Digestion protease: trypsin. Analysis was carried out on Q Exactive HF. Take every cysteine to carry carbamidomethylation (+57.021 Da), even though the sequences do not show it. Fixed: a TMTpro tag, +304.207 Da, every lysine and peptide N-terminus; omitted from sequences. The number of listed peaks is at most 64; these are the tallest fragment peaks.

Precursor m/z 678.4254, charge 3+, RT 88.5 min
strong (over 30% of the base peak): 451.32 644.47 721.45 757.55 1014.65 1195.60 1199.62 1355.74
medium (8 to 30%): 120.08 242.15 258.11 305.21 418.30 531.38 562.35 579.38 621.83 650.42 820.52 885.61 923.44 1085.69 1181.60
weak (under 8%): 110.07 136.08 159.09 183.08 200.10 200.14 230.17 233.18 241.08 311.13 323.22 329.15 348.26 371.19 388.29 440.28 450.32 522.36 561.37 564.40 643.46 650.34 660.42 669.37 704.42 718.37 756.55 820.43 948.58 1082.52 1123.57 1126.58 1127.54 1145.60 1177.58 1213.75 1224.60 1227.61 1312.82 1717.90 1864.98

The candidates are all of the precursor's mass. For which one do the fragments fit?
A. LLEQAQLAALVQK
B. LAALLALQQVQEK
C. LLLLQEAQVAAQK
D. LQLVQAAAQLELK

Answer: C
Match counts for b and y ions: 5 for A, 2 for B, 15 for C and 3 for D.

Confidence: confident
Identified fragments: 451.32 -> y1, 579.38 -> y2, 650.42 -> y3, 721.45 -> y4, 820.52 -> y5, 948.58 -> y6, 418.30 -> b1, 531.38 -> b2, 644.47 -> b3, 757.55 -> b4, 885.61 -> b5, 1014.65 -> b6, 1085.69 -> b7, 1213.75 -> b8, 1312.82 -> b9, 561.37 -> y2-H2O, 562.35 -> y2-NH3, 704.42 -> y4-NH3, 200.10 -> int AQ, 242.15 -> int LQ, 258.11 -> int QE, 311.13 -> int QEA-H2O, 329.15 -> int QEA, 371.19 -> int LQE, 305.21 -> intact tag